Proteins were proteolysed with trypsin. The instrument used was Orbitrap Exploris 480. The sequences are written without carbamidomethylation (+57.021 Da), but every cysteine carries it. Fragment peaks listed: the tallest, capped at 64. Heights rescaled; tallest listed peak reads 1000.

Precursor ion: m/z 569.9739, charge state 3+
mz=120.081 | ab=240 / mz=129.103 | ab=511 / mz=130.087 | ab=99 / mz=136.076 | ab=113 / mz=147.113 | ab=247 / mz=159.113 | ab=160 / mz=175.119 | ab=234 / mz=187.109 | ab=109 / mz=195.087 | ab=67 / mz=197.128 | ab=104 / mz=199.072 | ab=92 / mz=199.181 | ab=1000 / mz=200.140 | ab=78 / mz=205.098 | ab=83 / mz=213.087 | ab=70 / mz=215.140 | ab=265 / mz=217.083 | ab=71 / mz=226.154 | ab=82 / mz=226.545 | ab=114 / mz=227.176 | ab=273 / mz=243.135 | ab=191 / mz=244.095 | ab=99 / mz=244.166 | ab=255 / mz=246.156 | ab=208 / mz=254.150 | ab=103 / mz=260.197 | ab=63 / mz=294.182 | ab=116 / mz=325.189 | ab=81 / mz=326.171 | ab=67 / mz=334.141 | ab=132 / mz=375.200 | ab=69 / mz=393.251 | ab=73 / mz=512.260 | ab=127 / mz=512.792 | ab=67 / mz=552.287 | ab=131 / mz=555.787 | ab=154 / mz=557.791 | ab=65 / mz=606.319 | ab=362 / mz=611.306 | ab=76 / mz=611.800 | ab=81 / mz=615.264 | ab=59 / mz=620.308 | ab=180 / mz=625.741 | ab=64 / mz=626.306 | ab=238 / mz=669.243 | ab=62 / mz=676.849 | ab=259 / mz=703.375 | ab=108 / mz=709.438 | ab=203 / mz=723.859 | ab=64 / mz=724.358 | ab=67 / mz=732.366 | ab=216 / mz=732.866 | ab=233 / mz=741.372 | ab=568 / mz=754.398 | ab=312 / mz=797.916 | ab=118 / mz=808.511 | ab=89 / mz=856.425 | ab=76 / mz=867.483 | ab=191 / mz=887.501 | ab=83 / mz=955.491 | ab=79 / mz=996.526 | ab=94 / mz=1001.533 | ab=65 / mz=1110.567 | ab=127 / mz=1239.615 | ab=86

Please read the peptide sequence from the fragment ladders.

Neutral mass 1706.900 Da (precursor m/z 569.9739, 3+).

y ladder as read from the C-terminus, with water plus a proton (19.018) as the base:
y1 175.119: +156.101 = R
y2 246.156: +71.037 = A
y3 375.200: +129.044 = E
y4 512.260: +137.060 = H
y5 626.306: +114.046 = N
y6 754.398: +128.092 = K
y7 867.483: +113.085 = L/I
y8 996.526: +129.043 = E
y9 1110.567: +114.041 = N
y10 1239.615: +129.048 = E
From the last y ion up to MH+: 468.29 = a gap, not read here

So far the sequence reads [gap 468.29]ENELKNHEAR, with masses in place of the unread parts. Each L may be isoleucine.

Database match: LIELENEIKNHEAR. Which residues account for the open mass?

LIEL weighs 468.295, for the gap of 468.29.
Its calculated mass is 1706.895 Da, and the precursor gives 1706.900.

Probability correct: 99%
What each peak is: y1 at 175.12, y2 at 246.16, y3 at 375.20, y4 at 512.26, y5 at 626.31, y6 at 754.40, y7 at 867.48, y8 at 996.53, y9 at 1110.57, y9++ at 555.79, y10 at 1239.62, y10++ at 620.31, y11++ at 676.85, y12++ at 741.37, y13++ at 797.92, b2 at 227.18, y10-H2O++ at 611.31, y10-NH3++ at 611.80, y12-H2O++ at 732.37, y12-NH3++ at 732.87, a2 at 199.18, int(IE-CO) at 215.14, int(IE) at 243.14, int(EN) at 244.10